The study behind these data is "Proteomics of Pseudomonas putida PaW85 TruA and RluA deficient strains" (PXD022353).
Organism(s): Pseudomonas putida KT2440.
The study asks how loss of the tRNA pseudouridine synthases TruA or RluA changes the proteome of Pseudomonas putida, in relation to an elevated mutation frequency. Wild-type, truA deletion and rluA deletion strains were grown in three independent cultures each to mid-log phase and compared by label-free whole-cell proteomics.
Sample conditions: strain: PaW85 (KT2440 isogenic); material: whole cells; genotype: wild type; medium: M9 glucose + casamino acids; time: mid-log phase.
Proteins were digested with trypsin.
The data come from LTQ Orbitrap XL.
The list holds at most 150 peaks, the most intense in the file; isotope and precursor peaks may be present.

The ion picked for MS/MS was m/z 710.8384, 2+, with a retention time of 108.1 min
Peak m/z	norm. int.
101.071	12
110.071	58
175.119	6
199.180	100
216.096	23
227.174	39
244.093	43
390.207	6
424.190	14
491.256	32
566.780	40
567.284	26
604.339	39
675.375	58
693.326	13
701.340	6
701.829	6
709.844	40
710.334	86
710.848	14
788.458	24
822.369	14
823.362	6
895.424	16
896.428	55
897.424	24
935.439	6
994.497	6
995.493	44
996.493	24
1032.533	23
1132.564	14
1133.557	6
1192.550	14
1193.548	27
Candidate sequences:
- EMQDELALTSQR: 99%
Calculated monoisotopic mass: 1419.6664 Da | Mass error: -2.9 ppm | Share of listed intensity explained: 21% | Cleavages seen: 7 of 11
Annotation: y1 at 175.12, y3 at 390.21, y4 at 491.26, y5 at 604.34, y6 at 675.38, y7 at 788.46, y9 at 1032.53, parent-H2O++ at 701.83, immonium Q at 101.07